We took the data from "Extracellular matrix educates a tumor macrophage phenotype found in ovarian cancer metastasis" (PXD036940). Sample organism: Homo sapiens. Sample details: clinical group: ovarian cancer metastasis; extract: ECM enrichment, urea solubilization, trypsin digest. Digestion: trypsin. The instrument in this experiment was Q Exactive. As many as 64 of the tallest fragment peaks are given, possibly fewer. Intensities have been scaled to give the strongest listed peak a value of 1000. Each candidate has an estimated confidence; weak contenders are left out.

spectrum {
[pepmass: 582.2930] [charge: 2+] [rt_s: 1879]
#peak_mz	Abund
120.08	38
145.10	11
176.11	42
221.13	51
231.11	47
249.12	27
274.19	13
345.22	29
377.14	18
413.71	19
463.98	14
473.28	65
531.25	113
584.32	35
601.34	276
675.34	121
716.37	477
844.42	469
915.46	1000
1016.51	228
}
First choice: FTAQDQQAVR [very high]
Modifications: none; Chemical formula: C49H78N16O17; Share of listed intensity explained: 90%; Bond coverage: 8 of 9; Species: Homo sapiens; Order not fixed by the main ion series: V9-R10
Explained peaks:
mz,ion
120.08,imm. F
221.13,a2
231.11,b2-H2O
249.12,b2
274.19,y2
345.22,y3
413.71,y7-H2O++
473.28,y4
584.32,y5-NH3
601.34,y5
716.37,y6
844.42,y7
915.46,y8
1016.51,y9